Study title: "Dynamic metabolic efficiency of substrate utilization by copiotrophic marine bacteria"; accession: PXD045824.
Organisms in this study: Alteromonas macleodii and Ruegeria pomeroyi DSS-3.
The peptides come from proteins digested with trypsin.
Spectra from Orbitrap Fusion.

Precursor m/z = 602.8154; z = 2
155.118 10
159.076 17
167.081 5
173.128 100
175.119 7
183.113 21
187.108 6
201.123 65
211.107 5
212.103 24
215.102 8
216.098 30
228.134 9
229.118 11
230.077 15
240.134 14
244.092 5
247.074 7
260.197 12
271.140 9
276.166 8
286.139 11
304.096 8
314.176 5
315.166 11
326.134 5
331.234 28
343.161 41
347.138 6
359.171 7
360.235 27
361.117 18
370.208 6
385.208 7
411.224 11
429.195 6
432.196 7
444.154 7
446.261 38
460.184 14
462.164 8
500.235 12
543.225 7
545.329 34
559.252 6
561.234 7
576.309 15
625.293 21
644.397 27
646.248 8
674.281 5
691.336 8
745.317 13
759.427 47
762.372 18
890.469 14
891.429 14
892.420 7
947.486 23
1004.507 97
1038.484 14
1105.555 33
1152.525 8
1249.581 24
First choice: VTGGMDVVDAIK 0.99
Modified residues: none
Chemical formula: C51H89N13O18S
Precursor mass error: -0.6 ppm
Intensity explained: 63%
Cleavages seen: 10 of 11
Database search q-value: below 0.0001
Organism: Ruegeria pomeroyi
Observed mass: 1203.616 Da
Peak annotations: TG internal 159.076 | a2 173.128 | b2-H2O 183.113 | DV-CO internal 187.108 | b2 201.123 | DV internal 215.102 | TGG internal 216.098 | b3-H2O 240.134 | MD internal 247.074 | y2 260.197 | VDA internal 286.139 | GMD internal 304.096 | b4 315.166 | y3 331.234 | TGGM internal 347.138 | GGMD internal 361.117 | VVDA internal 385.208 | DVVD internal 429.195 | y4 446.261 | b6-H2O 543.225 | y5 545.329 | b6 561.234 | y6 644.397 | y7 759.427 | y8 890.469 | y9 947.486 | y10 1004.507 | y11 1105.555
Probable second peptide in the scan: INDIVPNFEADTDKGR, 3+, precursor 601.97. Ions: y1 175.119 | b2 228.134 | b3 343.161 | y3 360.235 | y5 576.309 | y6 691.336 | y7 762.372 | y9 1038.484 | y10 1152.525 | y11 1249.581